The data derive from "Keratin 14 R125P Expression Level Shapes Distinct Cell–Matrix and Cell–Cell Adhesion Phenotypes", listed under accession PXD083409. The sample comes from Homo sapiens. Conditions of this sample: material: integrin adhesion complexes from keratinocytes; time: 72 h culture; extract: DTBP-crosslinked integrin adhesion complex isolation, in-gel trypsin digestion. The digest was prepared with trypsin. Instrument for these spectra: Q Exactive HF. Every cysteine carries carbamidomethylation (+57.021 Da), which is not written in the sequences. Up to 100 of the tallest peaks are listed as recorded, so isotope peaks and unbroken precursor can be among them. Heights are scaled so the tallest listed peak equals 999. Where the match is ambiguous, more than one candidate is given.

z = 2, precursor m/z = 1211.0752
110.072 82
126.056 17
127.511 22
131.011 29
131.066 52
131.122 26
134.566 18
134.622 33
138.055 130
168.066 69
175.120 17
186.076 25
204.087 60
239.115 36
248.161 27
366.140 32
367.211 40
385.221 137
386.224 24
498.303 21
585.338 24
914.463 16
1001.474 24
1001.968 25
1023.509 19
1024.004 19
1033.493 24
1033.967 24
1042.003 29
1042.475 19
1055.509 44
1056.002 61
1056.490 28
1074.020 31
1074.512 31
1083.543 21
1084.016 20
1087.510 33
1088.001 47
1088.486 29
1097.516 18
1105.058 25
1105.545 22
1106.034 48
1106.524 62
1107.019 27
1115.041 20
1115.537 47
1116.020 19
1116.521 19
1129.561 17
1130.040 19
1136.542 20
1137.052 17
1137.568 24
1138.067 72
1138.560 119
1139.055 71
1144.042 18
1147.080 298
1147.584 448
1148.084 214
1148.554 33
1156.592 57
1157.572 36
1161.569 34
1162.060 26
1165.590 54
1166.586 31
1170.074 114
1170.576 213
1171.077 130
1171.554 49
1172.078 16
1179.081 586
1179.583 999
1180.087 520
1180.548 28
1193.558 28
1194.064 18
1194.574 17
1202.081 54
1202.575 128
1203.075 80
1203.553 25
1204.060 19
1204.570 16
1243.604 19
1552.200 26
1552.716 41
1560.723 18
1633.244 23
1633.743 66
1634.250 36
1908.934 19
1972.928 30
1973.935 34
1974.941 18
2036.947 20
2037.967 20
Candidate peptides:
1. LLEGEESRLESGM[Oxidation]QNM[Oxidation]SIHTK: fairly confident
PTMs: oxidation on M13 and oxidation on M16; Molecular formula: C98H165N29O38S2; Calculated monoisotopic mass: 2420.1312 Da; Precursor mass error: +1.9 ppm; Explained intensity: 43%; Bonds covered: 6 of 20; Source protein: Keratin, type II cytoskeletal 8 (KRT8, P05787); Taxon: Homo sapiens; Observed mass: 2420.136 Da
Interpreted peaks:
  110.072 immonium H
  248.161 y2+
  367.211 y3-H2O+
  385.221 y3+
  386.224 y3+ isotope
  498.303 y4+
  585.338 y5+
  914.463 b8+
  1087.510 b19++
  1156.592 b10+
  1179.081 precursor-CH4SO++
  1179.583 precursor-CH4SO++ isotope
  1180.087 precursor-CH4SO++ 2nd isotope
  1202.081 precursor-H2O++
  1202.575 precursor-NH3++
  1203.075 precursor-NH3++ isotope
  1972.928 b18-CH4SO+
  1973.935 b18-CH4SO+ isotope
  1974.941 b18-CH4SO+ 2nd isotope
  2036.947 b18+
  2037.967 b18+ isotope